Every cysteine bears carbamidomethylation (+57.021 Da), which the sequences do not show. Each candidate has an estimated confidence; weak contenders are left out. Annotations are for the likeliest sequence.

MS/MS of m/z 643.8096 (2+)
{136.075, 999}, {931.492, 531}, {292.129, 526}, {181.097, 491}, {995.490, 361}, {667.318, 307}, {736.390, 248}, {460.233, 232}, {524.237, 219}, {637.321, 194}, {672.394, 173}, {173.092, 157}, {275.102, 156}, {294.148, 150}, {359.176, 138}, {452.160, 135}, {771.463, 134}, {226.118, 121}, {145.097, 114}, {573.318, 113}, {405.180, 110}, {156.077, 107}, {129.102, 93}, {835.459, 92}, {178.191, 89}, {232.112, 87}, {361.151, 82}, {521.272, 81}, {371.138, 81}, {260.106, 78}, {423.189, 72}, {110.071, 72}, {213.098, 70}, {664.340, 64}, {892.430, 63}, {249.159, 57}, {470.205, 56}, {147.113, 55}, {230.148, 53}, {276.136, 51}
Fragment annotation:
147.113	y1
294.148	y2
423.189	y3
524.237	y4
637.321	y5
736.390	y6
835.459	y7
995.490	y8
292.129	b2
452.160	b3
129.102	y1-H2O
230.148	y2-CH4SO
276.136	y2-H2O
405.180	y3-H2O
672.394	y6-CH4SO
771.463	y7-CH4SO
931.492	y8-CH4SO
275.102	b2-NH3
232.112	int(CV-CO)
260.106	int(CV)
359.176	int(CVV)
136.075	immonium Y
First choice: YQCVVLTEM[Oxidation]K (0.99)
PTMs: oxidation on M9
Formula: C55H91N13O18S2
Monoisotopic mass: 1285.6046 Da
Share of listed intensity explained: 66%
Bonds covered: 8 of 9
Neutral mass: 1285.605 Da

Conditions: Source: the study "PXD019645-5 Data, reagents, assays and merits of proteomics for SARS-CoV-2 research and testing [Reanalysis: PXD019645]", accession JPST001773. Enzyme used for proteolysis: trypsin. MS used: Orbitrap Fusion Lumos.